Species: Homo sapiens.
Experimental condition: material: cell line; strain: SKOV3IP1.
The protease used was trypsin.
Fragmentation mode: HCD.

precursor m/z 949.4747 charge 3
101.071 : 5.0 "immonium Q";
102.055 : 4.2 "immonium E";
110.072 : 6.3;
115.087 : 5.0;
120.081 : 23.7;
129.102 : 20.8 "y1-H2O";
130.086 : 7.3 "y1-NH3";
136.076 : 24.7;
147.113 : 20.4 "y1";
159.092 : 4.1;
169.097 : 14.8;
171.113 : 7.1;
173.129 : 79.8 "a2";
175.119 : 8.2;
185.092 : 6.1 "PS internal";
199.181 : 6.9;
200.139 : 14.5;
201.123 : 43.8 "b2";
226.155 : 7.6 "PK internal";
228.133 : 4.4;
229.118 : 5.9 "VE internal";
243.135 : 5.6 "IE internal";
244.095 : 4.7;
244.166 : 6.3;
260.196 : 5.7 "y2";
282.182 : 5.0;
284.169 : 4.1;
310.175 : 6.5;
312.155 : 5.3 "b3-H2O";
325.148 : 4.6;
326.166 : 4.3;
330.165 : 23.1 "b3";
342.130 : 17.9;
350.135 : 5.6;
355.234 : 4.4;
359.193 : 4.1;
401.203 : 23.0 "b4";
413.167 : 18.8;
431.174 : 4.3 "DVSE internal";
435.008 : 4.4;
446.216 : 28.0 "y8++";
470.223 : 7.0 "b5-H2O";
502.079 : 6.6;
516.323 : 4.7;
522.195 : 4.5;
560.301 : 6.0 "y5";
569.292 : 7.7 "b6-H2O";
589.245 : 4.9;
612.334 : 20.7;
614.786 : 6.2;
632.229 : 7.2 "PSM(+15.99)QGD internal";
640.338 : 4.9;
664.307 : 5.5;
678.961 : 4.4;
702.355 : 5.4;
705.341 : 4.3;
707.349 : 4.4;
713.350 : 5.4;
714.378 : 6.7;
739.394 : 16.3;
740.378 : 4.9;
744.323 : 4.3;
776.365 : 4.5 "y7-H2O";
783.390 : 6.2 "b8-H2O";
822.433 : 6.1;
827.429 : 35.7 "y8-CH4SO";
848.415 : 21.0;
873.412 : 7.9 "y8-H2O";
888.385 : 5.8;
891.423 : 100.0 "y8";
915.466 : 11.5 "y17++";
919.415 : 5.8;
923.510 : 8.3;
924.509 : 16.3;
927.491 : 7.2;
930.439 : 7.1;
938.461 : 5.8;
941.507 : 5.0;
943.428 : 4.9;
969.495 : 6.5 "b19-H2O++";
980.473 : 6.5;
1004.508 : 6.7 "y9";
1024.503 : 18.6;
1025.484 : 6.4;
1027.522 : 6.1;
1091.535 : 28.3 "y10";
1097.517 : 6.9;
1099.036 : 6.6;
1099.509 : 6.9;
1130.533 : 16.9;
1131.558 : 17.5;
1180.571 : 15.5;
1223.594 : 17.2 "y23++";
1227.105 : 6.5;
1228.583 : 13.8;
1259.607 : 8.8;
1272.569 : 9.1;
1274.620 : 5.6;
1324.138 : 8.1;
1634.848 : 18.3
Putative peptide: SIEASVDVSEPKVEADVSLPSM(+15.99)QGDLK
Confidence in the match: fairly confident, 90%
Elemental formula: C120H200N30O47S
Share of listed intensity explained: 48%
Bond coverage: 10 of 26
Species: Homo sapiens
Residues whose order the peaks leave open: S1-I2, S5-E10, P11-V17, P20-M22, Q23-D25